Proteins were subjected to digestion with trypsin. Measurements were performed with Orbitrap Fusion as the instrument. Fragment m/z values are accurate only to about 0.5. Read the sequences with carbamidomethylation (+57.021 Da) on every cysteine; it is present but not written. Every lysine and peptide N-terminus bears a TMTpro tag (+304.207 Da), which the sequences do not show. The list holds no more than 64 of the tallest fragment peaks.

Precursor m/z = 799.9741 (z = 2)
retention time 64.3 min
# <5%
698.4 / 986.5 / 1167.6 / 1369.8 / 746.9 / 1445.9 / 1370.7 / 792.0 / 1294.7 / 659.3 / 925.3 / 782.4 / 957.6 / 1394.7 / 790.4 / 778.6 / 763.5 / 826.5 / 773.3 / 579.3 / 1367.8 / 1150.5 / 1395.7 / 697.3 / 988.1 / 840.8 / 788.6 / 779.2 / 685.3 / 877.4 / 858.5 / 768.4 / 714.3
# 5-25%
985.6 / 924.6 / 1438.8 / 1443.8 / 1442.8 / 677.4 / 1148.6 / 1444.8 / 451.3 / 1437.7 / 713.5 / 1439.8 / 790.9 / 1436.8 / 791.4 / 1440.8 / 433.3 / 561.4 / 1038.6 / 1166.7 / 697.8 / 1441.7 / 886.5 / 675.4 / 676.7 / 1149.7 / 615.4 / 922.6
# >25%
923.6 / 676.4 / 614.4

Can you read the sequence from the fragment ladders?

The precursor has m/z 799.9741 and charge 2+, which gives a neutral mass of 1597.934 Da.

Reading from the C-terminal end, the y series starts at water plus a proton (19.018):
y1 451.3: +432.3 = K(+304.21)
y2 614.4: +163.1 = Y
y3 713.5: +99.1 = V
y5 923.6: +210.1 = a gap that could be L/I + P
y6 1038.6: +115.0 = D
y7 1166.7: +128.1 = Q
Delta mass, final y ion to intact peptide (MH+): 432.2 = Q with the terminal +304.21

b ladder from the N-terminus, baseline proton = 1.007:
b2 561.4: +560.4 = maybe Q + Q, after taking off the terminal +304.21
b3 676.4: +115.0 = D
b5 886.5: +210.1 = a gap that could be L/I + P
b6 985.6: +99.1 = V
b7 1148.6: +163.0 = Y
Whole peptide (MH+, less water) minus the last b ion: 432.3 = K(+304.21)

Combined: QQD<210.1>VYK. These steps give only the mass of each gap.

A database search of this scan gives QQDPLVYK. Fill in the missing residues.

The gap of 210.1 is PL, calculated 210.137.
Peptide mass: 1597.932 Da (calculated).

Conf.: 99%
Explained peaks:
m/z 923.6: y5+
m/z 676.4: b3+
m/z 614.4: y2+
m/z 985.6: b6+
m/z 924.6: y5+ isotope
m/z 1148.6: b7+
m/z 451.3: y1+
m/z 713.5: y3+
m/z 790.9: parent-H2O++
m/z 561.4: b2+
m/z 1038.6: y6+
m/z 1166.7: y7+
m/z 886.5: b5+
m/z 615.4: y2+ isotope
m/z 986.5: b6+ isotope
m/z 1167.6: y7+ isotope
m/z 659.3: b3-NH3+
m/z 957.6: a6+
m/z 714.3: y3+ isotope